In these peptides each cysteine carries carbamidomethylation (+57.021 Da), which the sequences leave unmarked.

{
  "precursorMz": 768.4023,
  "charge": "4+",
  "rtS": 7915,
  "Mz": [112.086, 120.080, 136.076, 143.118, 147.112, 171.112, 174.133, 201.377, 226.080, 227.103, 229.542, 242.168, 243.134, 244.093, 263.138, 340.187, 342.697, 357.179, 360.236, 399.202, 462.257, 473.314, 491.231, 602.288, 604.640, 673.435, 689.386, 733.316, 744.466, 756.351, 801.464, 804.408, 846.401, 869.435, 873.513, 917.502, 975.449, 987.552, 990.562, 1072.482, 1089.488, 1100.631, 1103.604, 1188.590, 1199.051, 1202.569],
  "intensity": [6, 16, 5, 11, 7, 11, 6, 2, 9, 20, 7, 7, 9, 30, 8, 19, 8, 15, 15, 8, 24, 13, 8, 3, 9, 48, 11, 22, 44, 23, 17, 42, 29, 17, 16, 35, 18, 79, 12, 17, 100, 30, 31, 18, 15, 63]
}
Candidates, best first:
1. AVENVNEIIAPEIIEGEFSVLDQVSIDK, fairly confident
Modified residues: none
Calculated mass: 3069.5758 Da
Mass error: +1.4 ppm
Share of listed intensity explained: 27%
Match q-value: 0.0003
Stretches of unproven order: A1-V2, E3-E7, I9-F18, S19-V20, Q23-V24, S25-D27
Marked peaks: F immonium (120.080) | a2 (143.118) | y1 (147.112) | b2 (171.112) | int PEI (340.187) | int NEI (357.179) | y4 (462.257) | y6 (689.386) | b7 (756.351) | y7 (804.408) | b8 (869.435) | y8 (917.502) | y10 (1103.604)

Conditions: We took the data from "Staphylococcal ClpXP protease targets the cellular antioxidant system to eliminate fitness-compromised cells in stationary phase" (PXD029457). The sample comes from Staphylococcus aureus. The protease here was trypsin. Data were collected on Orbitrap Fusion Lumos.